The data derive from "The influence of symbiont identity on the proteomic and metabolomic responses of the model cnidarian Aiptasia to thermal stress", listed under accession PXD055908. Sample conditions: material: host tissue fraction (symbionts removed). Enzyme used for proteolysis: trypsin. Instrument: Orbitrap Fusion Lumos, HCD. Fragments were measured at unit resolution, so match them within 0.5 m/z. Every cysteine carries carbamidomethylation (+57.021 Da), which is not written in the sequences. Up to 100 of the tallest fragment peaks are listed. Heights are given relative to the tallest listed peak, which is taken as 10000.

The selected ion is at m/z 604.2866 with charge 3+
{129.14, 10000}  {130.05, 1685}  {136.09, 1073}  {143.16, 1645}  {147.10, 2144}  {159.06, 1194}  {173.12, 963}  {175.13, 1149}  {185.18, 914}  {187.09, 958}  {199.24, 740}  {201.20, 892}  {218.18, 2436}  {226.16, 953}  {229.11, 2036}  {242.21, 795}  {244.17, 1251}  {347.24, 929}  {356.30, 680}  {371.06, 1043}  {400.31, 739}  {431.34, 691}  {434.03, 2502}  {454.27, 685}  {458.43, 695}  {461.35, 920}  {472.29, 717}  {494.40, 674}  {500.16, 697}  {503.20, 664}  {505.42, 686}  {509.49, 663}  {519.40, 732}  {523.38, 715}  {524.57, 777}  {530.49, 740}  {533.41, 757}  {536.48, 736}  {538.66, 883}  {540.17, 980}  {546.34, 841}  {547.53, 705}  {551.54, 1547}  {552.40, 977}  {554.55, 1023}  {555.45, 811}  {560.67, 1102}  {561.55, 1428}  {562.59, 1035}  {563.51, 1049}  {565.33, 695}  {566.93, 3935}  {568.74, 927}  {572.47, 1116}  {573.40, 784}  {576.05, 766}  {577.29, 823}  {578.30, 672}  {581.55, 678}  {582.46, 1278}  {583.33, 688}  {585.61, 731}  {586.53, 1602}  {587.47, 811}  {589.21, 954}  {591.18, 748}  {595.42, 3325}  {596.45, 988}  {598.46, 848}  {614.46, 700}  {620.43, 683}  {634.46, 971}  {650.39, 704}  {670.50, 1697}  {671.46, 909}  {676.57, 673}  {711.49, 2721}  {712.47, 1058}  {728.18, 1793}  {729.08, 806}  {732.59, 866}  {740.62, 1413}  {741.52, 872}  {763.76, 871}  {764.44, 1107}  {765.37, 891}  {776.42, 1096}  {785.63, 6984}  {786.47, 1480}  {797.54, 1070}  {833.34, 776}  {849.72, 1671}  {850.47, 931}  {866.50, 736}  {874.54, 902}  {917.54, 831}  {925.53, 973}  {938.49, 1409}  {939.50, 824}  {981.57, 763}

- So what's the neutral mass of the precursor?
  1809.838 Da, the result of (m/z minus 1.00728) times 3.

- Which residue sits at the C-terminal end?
  K = lysine.

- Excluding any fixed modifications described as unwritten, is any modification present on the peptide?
  No, none.

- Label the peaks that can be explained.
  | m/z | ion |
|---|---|
| 147.10 | y1 +K |
| 218.18 | y2 +A |
| 347.24 | y3 +E |
| 866.50 | y7 |
| 981.57 | y8 +D |
| 670.50 | y12^2 |
| 785.63 | y14^2 +DD |
| 849.72 | y15^2 +K |
| 566.93 | y15^3 |
| 242.21 | b2 +IK |
| 472.29 | b4 +DD |
| 797.54 | b14^2 |
| 129.14 | y1-H2O |
| 454.27 | b4-H2O |
| 598.46 | parent-H2O^3 |
| 136.09 | imm Y |

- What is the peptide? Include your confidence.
    IKDDTDAADERAYEAK 0.99

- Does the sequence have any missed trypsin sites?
  Total missed: 2 (after K2 and R11).